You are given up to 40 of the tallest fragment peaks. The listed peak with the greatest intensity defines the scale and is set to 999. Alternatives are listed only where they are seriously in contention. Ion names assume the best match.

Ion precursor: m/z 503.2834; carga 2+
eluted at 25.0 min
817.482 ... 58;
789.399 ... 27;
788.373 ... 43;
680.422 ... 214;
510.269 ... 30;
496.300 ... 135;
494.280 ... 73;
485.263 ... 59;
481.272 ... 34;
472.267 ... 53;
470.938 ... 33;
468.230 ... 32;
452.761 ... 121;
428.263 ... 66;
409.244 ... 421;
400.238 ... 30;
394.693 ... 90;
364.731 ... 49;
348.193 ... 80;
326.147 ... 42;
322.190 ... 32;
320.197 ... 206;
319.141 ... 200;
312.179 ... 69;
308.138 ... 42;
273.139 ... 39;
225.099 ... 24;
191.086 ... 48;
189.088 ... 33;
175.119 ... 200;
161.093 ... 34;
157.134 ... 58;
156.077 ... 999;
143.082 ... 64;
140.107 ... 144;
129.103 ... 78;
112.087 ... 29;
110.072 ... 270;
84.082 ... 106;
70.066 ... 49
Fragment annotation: 110.072 = imm(H) | 112.087 = imm(R-NH3) | 161.093 = a2 | 175.119 = y1 | 189.088 = b2 | 308.138 = b3-H2O | 312.179 = y2 | 326.147 = b3 | 409.244 = y5²⁺ | 452.761 = y6²⁺ | 494.280 = p-H2O²⁺ | 496.300 = y3 | 510.269 = b4 | 680.422 = y4 | 817.482 = y5
Sequence: TSHK(+56.03)K(+56.03)HR
Probability: 0.90
Elemental formula: C43H72N16O12
Monoisotopic mass: 1004.5516 Da
Share of listed intensity explained: 40%
Cleavages seen: 6 of 6
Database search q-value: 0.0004
From protein: Spindlin-1 (SPIN1, Q9Y657)
Organism: Homo sapiens
Measured neutral mass: 1004.552 Da

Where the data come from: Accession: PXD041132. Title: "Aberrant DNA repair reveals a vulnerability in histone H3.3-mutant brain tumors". Source organism: Homo sapiens. Experimental condition: strain: U2OS; material: cells (histone gel bands from total extract). Peptides were produced with trypsin as the protease. MS/MS on Q Exactive HF, fragmentation by HCD.